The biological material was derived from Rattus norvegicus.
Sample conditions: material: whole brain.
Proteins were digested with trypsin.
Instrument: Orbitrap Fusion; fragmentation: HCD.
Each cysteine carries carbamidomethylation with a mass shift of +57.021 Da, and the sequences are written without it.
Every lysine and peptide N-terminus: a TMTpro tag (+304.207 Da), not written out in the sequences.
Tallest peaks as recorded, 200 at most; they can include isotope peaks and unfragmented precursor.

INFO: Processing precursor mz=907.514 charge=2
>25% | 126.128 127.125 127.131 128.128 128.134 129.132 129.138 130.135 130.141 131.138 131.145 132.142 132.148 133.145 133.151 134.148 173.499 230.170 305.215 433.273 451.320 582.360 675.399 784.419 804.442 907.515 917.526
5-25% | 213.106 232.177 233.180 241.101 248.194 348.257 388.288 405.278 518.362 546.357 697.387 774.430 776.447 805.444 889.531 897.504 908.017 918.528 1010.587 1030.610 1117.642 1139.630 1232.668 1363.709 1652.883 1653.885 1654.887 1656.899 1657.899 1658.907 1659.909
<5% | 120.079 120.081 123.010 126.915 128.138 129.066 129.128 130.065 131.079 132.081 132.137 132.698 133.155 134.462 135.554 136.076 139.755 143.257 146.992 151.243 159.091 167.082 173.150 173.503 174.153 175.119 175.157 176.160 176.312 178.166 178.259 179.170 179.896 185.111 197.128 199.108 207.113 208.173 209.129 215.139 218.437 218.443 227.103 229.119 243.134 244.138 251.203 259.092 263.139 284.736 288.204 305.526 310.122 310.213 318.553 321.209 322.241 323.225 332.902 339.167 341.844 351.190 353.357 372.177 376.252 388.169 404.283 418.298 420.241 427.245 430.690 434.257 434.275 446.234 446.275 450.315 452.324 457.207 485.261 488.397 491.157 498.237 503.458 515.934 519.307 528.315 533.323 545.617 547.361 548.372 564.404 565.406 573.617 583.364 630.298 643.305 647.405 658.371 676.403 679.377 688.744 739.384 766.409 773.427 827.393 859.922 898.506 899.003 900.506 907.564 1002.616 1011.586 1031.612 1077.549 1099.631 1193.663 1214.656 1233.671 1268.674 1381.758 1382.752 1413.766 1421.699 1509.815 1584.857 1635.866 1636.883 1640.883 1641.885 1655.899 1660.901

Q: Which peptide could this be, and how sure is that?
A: QLEELLSDMK (99%)

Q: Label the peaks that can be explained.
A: reporter ion at 126.128, reporter ion at 127.125, reporter ion at 127.131, reporter ion at 128.128, reporter ion at 128.134, reporter ion at 128.138, reporter ion at 129.128, reporter ion at 129.132, reporter ion at 129.138, reporter ion at 130.135, reporter ion at 130.141, reporter ion at 131.138, reporter ion at 131.145, reporter ion at 132.137, reporter ion at 132.142, reporter ion at 132.148, reporter ion at 133.145, reporter ion at 133.151, reporter ion at 133.155, reporter ion at 134.148, int(LE-CO) at 215.139, int(LE) at 243.134, int(LE) 13C at 244.138, int(EE) at 259.092, cleaved tag at 305.215, int(LEE) at 372.177, a1 at 405.278, b1 at 433.273, b1 13C at 434.275, y1 at 451.320, y1 13C at 452.324, int(LEEL) at 485.261, a2 at 518.362, b2 at 546.357, b2 13C at 547.361, y2 at 582.360, y2 13C at 583.364, a3 at 647.405, b3-NH3 at 658.371, b3 at 675.399, b3 13C at 676.403, y3-H2O at 679.377, y3 at 697.387, y4-H2O at 766.409, a4 at 776.447, y4 at 784.419, b4 at 804.442, b4 13C at 805.444, a5 at 889.531, y5 at 897.504, y5 13C at 898.506, b5-NH3 at 900.506, parent(2+) at 907.515, parent(2+) 13C at 908.017, b5 at 917.526, b5 13C at 918.528, a6 at 1002.616, y6 at 1010.587, y6 13C at 1011.586, b6 at 1030.610, b6 13C at 1031.612, b7-H2O at 1099.631, b7 at 1117.642, y7 at 1139.630, b8-H2O at 1214.656, b8 at 1232.668, b8 13C at 1233.671, y8 at 1268.674, b9 at 1363.709, y9 at 1381.758, y9 13C at 1382.752

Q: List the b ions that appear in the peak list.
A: b1, b2, b3, b4, b5, b6, b7, b8 and b9.

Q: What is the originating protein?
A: Chromodomain-helicase-DNA-binding protein 5 (Chd5, D3ZD32), residues 1857 to 1866; the same sequence is also encoded elsewhere (other genes: 5).